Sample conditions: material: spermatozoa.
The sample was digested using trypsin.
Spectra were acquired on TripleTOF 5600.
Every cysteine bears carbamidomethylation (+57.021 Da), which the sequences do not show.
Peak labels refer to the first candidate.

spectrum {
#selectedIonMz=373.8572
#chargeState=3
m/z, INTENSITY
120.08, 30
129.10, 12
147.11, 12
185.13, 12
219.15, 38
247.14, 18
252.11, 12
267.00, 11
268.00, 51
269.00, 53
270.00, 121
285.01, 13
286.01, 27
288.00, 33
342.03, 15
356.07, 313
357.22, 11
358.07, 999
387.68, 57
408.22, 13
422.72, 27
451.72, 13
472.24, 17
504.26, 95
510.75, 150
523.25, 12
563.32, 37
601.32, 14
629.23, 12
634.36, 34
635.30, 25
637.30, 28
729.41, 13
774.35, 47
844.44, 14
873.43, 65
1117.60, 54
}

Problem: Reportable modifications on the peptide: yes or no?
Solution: Nope.

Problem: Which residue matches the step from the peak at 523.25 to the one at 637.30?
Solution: The observed gap, 114.05, agrees with the residue mass of asparagine (N), 114.04.

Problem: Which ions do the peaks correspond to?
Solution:
* 147.11 = y1+
* 408.22 = y3+
* 523.25 = y4+
* 637.30 = y5+
* 774.35 = y6+
* 387.68 = y6++
* 873.43 = y7+
* 510.75 = y8++
* 247.14 = b2+
* 129.10 = y1-H2O+
* 219.15 = a2+
* 120.08 = F immonium

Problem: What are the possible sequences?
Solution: VFVHNDFNK
Chance of being right: 99%

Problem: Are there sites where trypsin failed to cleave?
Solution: There are none.